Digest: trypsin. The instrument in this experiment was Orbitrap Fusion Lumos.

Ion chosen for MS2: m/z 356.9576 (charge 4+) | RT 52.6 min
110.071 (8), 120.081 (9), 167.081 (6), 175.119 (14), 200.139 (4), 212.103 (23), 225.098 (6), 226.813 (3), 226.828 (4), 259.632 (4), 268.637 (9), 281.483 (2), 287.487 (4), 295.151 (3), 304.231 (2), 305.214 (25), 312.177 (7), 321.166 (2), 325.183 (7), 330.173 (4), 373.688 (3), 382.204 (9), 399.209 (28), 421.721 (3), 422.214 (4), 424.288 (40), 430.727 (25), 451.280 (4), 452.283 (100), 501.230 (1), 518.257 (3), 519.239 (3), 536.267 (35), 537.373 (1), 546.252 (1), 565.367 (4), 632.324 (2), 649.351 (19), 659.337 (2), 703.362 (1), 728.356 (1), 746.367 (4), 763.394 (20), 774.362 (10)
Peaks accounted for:
mz,ion
110.071,H immonium
120.081,F immonium
175.119,y1+
212.103,int(PN)
225.098,int(HS)
259.632,y4-H2O++
268.637,y4++
287.487,y7+++
295.151,y2-NH3+
305.214,whole tag
312.177,y2+
325.183,y5++
373.688,y6-NH3++
382.204,y6++
399.209,y3+
421.721,y7-H2O++
422.214,y7-NH3++
424.288,a1+
430.727,y7++
452.283,b1+
518.257,y4-H2O+
519.239,y4-NH3+
536.267,y4+
537.373,a2+
565.367,b2+
632.324,y5-NH3+
649.351,y5+
746.367,y6-NH3+
763.394,y6+
Candidate peptides:
1) [+304.2071]-FLPNLHSHR, very strong
Molecular formula: C59[13C]7H102N18[15N]2O15; Calculated mass: 1423.8009 Da; Matched intensity: 90%; Backbone bonds with an ion: 8 of 8; Observed mass: 1423.801 Da